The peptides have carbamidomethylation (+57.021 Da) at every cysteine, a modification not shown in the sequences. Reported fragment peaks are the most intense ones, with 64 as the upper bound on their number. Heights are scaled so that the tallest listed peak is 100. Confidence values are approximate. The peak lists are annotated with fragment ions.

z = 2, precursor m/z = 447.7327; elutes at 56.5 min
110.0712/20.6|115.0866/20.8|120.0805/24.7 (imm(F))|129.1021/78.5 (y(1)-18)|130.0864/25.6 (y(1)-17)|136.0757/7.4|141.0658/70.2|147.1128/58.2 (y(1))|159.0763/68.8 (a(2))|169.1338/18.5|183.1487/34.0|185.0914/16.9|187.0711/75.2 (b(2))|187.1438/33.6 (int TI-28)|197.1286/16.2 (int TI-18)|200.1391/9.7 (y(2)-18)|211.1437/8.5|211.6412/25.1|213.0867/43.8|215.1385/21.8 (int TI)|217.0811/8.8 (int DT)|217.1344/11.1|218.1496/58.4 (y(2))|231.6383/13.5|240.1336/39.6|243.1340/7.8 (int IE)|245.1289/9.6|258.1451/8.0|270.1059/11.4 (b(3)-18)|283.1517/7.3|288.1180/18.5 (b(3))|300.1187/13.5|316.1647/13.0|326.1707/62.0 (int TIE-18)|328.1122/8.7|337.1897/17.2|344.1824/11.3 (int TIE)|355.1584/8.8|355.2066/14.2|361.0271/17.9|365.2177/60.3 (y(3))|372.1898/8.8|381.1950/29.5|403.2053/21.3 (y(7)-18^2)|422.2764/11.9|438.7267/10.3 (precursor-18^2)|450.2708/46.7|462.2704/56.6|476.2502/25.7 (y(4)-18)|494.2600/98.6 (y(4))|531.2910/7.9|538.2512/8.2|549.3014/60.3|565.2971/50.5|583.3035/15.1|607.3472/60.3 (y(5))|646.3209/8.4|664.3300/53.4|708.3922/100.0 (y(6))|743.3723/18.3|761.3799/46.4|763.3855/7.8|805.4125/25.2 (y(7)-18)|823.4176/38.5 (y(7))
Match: ADTIEFAK, 0.99
Chemical formula: C40H63N9O14
Bond coverage: 7 of 7
Neutral mass: 893.451 Da
Order not fixed by the main ion series: none
Looks chimeric with: EKPIDPDSPFAK, 3+, precursor 448.57. Ions: b(2) 258.1451, y(4) 462.2704, y(5) 549.3014, b(5) 583.3035, y(6) 664.3300, y(7) 761.3799

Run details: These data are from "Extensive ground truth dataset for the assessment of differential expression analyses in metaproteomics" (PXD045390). Cleaved with trypsin. Instrument and fragmentation method: Orbitrap Exploris 480, HCD.